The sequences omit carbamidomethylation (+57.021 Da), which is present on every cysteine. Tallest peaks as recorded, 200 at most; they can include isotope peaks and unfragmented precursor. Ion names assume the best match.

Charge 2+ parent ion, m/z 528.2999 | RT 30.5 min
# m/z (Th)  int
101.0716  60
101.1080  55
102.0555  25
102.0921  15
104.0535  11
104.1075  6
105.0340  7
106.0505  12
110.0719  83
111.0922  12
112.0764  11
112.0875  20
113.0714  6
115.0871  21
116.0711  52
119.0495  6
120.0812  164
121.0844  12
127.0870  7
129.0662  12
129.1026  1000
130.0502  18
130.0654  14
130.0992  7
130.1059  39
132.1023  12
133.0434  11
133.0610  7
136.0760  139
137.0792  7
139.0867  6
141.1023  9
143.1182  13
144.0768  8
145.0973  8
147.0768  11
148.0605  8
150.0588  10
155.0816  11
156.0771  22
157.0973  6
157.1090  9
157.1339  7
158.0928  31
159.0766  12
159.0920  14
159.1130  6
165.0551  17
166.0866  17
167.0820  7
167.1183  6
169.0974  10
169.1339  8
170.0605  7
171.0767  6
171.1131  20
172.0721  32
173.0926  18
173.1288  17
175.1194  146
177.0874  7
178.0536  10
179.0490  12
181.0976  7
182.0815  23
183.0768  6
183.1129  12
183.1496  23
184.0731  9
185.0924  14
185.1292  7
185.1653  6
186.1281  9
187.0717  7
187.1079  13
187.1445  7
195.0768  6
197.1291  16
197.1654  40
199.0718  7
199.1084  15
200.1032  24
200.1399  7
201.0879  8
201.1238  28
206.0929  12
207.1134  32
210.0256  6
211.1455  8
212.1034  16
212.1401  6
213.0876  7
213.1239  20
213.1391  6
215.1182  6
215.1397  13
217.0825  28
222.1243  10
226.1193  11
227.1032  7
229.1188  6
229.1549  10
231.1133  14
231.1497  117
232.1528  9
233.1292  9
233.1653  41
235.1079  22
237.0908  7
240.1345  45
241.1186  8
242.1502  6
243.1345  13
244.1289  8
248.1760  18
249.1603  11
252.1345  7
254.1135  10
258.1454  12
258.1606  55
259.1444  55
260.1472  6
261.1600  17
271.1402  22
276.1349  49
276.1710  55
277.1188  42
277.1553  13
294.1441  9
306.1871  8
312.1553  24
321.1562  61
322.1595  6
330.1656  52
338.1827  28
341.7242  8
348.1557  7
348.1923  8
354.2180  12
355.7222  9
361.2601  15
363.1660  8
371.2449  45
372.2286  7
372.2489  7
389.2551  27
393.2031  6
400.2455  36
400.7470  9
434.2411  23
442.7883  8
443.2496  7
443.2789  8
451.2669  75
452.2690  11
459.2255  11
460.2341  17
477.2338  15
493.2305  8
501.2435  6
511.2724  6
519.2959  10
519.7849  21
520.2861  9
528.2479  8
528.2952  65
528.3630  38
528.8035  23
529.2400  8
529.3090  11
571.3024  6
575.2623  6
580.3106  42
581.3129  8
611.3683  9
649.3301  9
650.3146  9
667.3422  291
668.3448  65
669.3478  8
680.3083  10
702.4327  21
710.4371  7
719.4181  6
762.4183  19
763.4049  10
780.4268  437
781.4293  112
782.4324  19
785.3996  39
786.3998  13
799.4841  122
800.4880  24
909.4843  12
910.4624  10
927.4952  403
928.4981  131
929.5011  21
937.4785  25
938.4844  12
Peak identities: a1 101.1080, imm(E) 102.0555, imm(R-NH3) 112.0875, imm(F) 120.0812, imm(F) M+1 121.0844, imm(Y) 136.0760, imm(Y) M+1 137.0792, y1-H2O 157.1090, y1-NH3 158.0928, internal-IS-CO 173.1288, y1 175.1194, internal-IS-H2O 183.1129, internal-SE-H2O 199.0718, internal-IS 201.1238, internal-EL-CO 215.1397, internal-SE 217.0825, internal-FI-CO 233.1653, internal-EL 243.1345, a2 248.1760, internal-LY-CO 249.1603, b2-H2O 258.1606, b2-NH3 259.1444, b2-NH3 M+1 260.1472, internal-FI 261.1600, b2 276.1710, internal-LY 277.1553, internal-ISE-H2O 312.1553, y2-NH3 321.1562, y2-NH3 M+1 322.1595, internal-ISE 330.1656, y2 338.1827, internal-FIS 348.1923, a3 361.2601, b3-H2O 371.2449, b3-NH3 372.2286, b3-H2O M+1 372.2489, b3 389.2551, y3-NH3 434.2411, internal-ISEL 443.2496, y3 451.2669, y3 M+1 452.2690, internal-FISE 477.2338, internal-SELY 493.2305, prec-H2O(2+) 519.2959, prec-NH3(2+) 519.7849, prec-NH3(2+) M+1 520.2861, prec(2+) 528.2952, y4 580.3106, y4 M+1 581.3129, y5-H2O 649.3301, y5-NH3 650.3146, y5 667.3422, y5 M+1 668.3448, y5 M+2 669.3478, y6-H2O 762.4183, y6-NH3 763.4049, y6 780.4268, y6 M+1 781.4293, y6 M+2 782.4324, y7-H2O 909.4843, y7-NH3 910.4624, y7 927.4952, y7 M+1 928.4981, y7 M+2 929.5011
Rank 1: KFISELYR
Chance of being right: 99%
PTMs: none
Elemental formula: C50H78N12O13
Precursor error: +3.9 ppm
Explained intensity: 50%
Bonds covered: 7 of 7
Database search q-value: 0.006
Observed mass: 1054.585 Da
Residues whose order the peaks leave open: none

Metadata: The sample was taken from Macrostomum lignano. The sample: strain: DV1; material: tail tissue; extract: deglycosylated. Cleavage enzyme: Lys-N. MS instrument: Q Exactive | fragmentation: HCD.